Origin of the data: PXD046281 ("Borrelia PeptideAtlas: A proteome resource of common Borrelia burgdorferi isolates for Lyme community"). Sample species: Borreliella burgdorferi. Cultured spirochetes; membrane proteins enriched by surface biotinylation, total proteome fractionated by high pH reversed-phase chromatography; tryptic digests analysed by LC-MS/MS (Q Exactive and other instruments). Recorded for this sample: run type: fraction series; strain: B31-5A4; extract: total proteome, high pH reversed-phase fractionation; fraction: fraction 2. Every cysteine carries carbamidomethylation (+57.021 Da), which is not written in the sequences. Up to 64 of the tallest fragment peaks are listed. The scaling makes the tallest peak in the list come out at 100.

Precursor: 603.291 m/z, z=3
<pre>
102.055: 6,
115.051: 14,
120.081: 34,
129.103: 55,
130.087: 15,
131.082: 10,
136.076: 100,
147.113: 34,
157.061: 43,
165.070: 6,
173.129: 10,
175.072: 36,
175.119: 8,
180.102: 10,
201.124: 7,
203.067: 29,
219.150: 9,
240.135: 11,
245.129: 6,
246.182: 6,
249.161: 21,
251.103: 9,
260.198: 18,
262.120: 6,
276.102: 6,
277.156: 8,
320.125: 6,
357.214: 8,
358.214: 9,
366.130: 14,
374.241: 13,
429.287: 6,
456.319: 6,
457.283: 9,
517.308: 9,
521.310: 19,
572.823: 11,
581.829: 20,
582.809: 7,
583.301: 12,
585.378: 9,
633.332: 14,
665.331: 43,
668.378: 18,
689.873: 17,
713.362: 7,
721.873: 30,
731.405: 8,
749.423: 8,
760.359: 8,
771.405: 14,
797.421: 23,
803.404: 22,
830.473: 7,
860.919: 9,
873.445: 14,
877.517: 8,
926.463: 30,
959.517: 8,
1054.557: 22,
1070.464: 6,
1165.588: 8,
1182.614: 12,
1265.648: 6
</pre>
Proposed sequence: SDYLM[Oxidation]QKEEFFNIK (confidence 99%)
Modifications: oxidation on M5
Matched intensity: 70%
Annotated peaks: imm E (102.06); imm F (120.08); y1-H2O (129.10); y1-NH3 (130.09); imm Y (136.08); y1 (147.11); a2 (175.07); b2 (203.07); internal-YL-CO (249.16); y2 (260.20); internal-FN (262.12); internal-M[Oxidation]Q (276.10); internal-YL (277.16); y3-NH3 (357.21); b3 (366.13); y3 (374.24); y4 (521.31); y9-H2O++ (582.81); y9-NH3++ (583.30); y10-CH4SO++ (633.33); y10++ (665.33); y5 (668.38); y11-CH4SO++ (689.87); y11-NH3++ (713.36); y11++ (721.87); y12-CH4SO++ (771.41); y6 (797.42); y12++ (803.40); y13++ (860.92); y7 (926.46); y8 (1054.56); y9-NH3 (1165.59); y9 (1182.61); y10-CH4SO (1265.65)